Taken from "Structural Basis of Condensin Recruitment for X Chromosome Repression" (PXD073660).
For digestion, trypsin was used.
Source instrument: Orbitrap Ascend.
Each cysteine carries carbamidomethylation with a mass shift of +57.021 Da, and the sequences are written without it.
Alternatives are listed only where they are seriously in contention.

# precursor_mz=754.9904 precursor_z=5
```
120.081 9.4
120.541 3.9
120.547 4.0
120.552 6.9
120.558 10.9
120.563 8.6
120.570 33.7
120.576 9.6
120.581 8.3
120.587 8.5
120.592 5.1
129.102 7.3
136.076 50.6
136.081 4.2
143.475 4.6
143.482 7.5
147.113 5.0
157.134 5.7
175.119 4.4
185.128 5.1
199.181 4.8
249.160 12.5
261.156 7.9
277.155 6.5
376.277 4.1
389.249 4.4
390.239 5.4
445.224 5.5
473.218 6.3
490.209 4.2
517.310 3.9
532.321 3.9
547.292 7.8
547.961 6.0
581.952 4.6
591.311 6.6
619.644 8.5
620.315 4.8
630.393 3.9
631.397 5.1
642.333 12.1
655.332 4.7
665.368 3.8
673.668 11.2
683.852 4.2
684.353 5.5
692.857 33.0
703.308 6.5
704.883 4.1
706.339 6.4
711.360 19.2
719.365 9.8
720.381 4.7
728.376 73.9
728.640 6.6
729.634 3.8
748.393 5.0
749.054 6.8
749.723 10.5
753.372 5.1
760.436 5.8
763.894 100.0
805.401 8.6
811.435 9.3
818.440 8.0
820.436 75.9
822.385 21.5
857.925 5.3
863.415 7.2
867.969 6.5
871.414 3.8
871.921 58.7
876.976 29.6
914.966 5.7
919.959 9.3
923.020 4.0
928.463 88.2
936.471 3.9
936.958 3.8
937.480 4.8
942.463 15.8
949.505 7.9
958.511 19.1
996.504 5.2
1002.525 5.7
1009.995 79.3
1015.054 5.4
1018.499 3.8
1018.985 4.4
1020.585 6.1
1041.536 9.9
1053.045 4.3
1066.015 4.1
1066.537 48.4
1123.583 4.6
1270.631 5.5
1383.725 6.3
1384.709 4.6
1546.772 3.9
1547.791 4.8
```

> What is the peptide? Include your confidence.
  AMNGVTEKDRPSVEEVIYLLAATELVHVDSDKNK - 0.99

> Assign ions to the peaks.
y1-H2O at 129.102, immonium Y at 136.076, y1 at 147.113, LA-CO internal at 157.134, LA internal at 185.128, IY-CO internal at 249.160, y2 at 261.156, IY internal at 277.155, y3 at 389.249, IYL internal at 390.239, a5 at 445.224, b5 at 473.218, y15+++ at 547.292, y5 at 591.311, y11++ at 642.333, b18+++ at 673.668, y12-H2O++ at 683.852, y12-H2O++ M+1 at 684.353, y12++ at 692.857, b7 at 703.308, y6 at 706.339, b19+++ at 711.360, y13-H2O++ at 719.365, y13++ at 728.376, b20+++ at 749.054, y14++ at 763.894, y7 at 805.401, y15-H2O++ at 811.435, y15++ at 820.436, b15++ at 822.385, b16-NH3++ at 863.415, y16-H2O++ at 867.969, b16++ at 871.921, y16++ at 876.976, b17-NH3++ at 919.959, b17++ at 928.463, y8 at 942.463, y17-H2O++ at 949.505, y17++ at 958.511, b18++ at 1009.995, y18++ at 1015.054, y9 at 1041.536, b19++ at 1066.537, y12 at 1384.709

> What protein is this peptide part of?
Condensin complex subunit 1 (dpy-28, Q9U2M1), residues 788 to 821.

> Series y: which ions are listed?
y1, y2, y3, y5, y6, y7, y8, y9, y11, y12, y13, y14, y15, y16, y17 and y18.